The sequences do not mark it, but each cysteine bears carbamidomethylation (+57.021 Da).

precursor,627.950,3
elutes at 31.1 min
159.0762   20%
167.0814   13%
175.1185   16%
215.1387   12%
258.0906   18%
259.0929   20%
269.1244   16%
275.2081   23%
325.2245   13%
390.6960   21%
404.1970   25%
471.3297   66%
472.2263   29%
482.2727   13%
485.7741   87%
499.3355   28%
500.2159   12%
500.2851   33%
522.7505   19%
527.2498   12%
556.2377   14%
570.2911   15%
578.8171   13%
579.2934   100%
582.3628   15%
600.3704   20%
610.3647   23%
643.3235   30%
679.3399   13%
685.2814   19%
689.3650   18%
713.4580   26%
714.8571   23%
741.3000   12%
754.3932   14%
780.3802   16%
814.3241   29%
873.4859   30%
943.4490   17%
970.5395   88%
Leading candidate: SAS[Phospho]QAEEEPCLEPVKK
How sure: likely, 80%
Other candidates: S[Phospho]ASQAEEEPCLEPVKK, long shot, 15%
Localization is not certain.
Protein match: Voltage-dependent L-type calcium channel subunit beta-2 (Cacnb2, Q8CC27); Species: Mus musculus
Peak identities, assuming the first:
159.0762   20% b2
167.0814   13% ?
175.1185   16% ?
215.1387   12% ?
258.0906   18% int PC
259.0929   20% int EE
269.1244   16% ?
275.2081   23% y2
325.2245   13% int PVK
390.6960   21% ?
404.1970   25% ?
471.3297   66% y4
472.2263   29% ?
482.2727   13% ?
485.7741   87% y8^2+
499.3355   28% ?
500.2159   12% int EPCL
500.2851   33% ?
522.7505   19% ?
527.2498   12% ?
556.2377   14% b6-98
570.2911   15% ?
578.8171   13% ?
579.2934   100% ?
582.3628   15% y5-18
600.3704   20% y5
610.3647   23% ?
643.3235   30% ?
679.3399   13% y11^2+
685.2814   19% b7-98
689.3650   18% ?
713.4580   26% y6
714.8571   23% y12^2+
741.3000   12% ?
754.3932   14% ?
780.3802   16% ?
814.3241   29% b8-98
873.4859   30% y7
943.4490   17% ?
970.5395   88% y8

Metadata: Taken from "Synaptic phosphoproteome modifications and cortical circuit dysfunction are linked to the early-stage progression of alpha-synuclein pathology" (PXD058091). Biological source: Mus musculus. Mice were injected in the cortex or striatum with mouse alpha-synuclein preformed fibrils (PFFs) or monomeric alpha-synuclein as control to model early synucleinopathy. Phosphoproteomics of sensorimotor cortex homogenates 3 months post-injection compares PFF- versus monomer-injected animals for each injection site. Cleaved with trypsin. Setup: Orbitrap Fusion Lumos, HCD.